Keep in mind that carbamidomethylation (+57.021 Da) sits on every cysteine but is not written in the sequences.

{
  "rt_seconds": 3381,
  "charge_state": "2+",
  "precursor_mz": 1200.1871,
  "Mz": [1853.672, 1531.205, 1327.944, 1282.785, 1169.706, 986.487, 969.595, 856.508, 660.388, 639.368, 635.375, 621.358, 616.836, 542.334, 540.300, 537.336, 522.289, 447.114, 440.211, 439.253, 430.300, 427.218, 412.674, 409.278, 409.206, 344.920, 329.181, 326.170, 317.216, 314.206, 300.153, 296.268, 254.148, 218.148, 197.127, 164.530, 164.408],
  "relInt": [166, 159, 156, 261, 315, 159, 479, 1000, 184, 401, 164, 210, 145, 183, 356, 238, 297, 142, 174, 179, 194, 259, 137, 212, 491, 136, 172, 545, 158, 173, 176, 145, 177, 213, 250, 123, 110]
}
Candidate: GTIGLESAFGALLTVLPVETIVAK
Reliability: 90%
Modified residues: none; Chemical formula: C111H187N25O33; Monoisotopic mass: 2398.3723 Da; Mass error: -5.3 ppm; Explained intensity: 62%; Cleavages seen: 9 of 23; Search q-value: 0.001; Protein: Amidohydrolase (Fjoh_2449, A5FH47); Position in protein: 324-347; Species: Flavobacterium johnsoniae; Neutral mass: 2398.360 Da; Cleavage: one end was not made by the enzyme; Order not shown by the fragments: G1-G4, L5-L12, T14-V15, P17-V18, E19-T20, A23-K24
Ion assignments:
218.15 → y2
254.15 → b3-H2O
300.15 → int GLE
314.21 → int LTV
317.22 → y3
326.17 → int PVE
329.18 → b4
409.28 → int VLPV
427.22 → int PVET
430.30 → y4
439.25 → int LPVE
540.30 → int PVETI
639.37 → int PVETIV
660.39 → y6
856.51 → y8
969.60 → y9
986.49 → b11-H2O
1169.71 → y11
1282.79 → y12

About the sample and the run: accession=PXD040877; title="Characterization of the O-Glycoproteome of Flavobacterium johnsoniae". The material is from Flavobacterium johnsoniae UW101. Sample conditions: strain: UW101; material: soluble fraction; extract: SDS-PAGE gel bands, trypsin digest. Protease used: trypsin. The mass spectrometer was Orbitrap Fusion Lumos.